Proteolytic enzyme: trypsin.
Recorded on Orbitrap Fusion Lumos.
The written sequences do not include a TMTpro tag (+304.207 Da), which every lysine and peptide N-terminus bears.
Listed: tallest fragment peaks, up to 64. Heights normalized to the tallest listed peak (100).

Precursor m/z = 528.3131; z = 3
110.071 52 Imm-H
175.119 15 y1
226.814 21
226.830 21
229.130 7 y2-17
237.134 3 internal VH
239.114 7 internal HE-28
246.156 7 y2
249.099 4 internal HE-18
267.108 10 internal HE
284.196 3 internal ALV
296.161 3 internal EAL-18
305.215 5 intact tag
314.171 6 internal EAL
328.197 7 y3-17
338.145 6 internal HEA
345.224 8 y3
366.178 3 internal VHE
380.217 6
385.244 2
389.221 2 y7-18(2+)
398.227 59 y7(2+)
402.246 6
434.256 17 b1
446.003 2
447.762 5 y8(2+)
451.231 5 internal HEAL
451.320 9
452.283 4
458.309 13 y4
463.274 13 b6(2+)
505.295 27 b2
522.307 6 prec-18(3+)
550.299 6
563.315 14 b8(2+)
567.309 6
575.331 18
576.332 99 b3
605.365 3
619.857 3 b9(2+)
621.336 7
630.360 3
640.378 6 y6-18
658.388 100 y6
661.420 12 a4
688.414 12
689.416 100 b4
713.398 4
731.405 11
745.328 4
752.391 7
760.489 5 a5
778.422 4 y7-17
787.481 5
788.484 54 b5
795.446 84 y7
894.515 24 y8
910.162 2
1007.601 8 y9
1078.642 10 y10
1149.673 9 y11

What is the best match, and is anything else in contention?
EAALVHEALVAR
Estimated confidence: confident, 99%
Not ruled out: n/a
Apparently also in the isolation window: FDQGVTIDQVR, charge 3, m/z 527.96; its peaks: y3 402.246, b2 567.309, y5 630.360, y6 731.405, b4 752.391